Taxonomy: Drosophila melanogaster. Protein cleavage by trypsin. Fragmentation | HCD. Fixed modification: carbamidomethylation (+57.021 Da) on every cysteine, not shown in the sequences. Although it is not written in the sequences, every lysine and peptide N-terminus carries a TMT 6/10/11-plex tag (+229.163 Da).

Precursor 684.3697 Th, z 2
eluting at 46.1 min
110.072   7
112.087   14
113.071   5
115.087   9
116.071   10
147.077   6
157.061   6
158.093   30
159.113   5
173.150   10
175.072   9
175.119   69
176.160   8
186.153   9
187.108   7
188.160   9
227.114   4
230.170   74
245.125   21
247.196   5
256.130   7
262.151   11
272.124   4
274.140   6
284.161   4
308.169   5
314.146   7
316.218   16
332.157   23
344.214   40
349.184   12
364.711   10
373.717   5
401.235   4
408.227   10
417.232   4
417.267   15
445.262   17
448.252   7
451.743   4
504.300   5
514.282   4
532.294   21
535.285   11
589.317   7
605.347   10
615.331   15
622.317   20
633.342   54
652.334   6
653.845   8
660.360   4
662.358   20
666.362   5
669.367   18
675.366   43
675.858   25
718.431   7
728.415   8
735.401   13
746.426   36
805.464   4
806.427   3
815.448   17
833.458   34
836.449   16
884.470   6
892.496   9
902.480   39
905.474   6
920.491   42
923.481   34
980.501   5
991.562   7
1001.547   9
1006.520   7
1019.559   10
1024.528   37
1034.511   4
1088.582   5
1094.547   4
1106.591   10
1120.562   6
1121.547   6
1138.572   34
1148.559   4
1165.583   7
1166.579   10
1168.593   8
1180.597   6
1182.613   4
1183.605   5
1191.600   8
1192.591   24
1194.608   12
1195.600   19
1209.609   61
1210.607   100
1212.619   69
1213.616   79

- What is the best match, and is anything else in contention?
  {"NTSTLSSVSSR": "99%"}

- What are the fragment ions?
  112.09  immonium R-NH3
147.08  int(SS-CO)
157.06  int(SS-H2O)
158.09  y_1-NH3
159.11  int(SV-CO)
175.07  int(SS)
175.12  y_1
187.11  int(SV)
230.17  cleaved tag
245.13  y_2-NH3
256.13  int(SSV-H2O)
262.15  y_2
274.14  int(SSV)
316.22  a_1
332.16  y_3-NH3
344.21  b_1
349.18  y_3
417.27  a_2
445.26  b_2
448.25  y_4
504.30  a_3
514.28  b_3-H2O
532.29  b_3
535.29  y_5
605.35  a_4
615.33  b_4-H2O
622.32  y_6
633.34  b_4
675.37  precursor-H2O++
675.86  precursor-NH3++
718.43  a_5
728.42  b_5-H2O
735.40  y_7
746.43  b_5
805.46  a_6
815.45  b_6-H2O
833.46  b_6
836.45  y_8
892.50  a_7
902.48  b_7-H2O
905.47  y_9-H2O
920.49  b_7
923.48  y_9
991.56  a_8
1001.55  b_8-H2O
1006.52  y_10-H2O
1019.56  b_8
1024.53  y_10
1088.58  b_9-H2O
1106.59  b_9

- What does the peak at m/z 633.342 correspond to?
  mz=633.342; ion=b_4; description=the first 4 residues (NTST), charge 1+

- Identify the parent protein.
  Syndapin, isoform C (Synd, A0A0B4KH28), residues 349 to 359.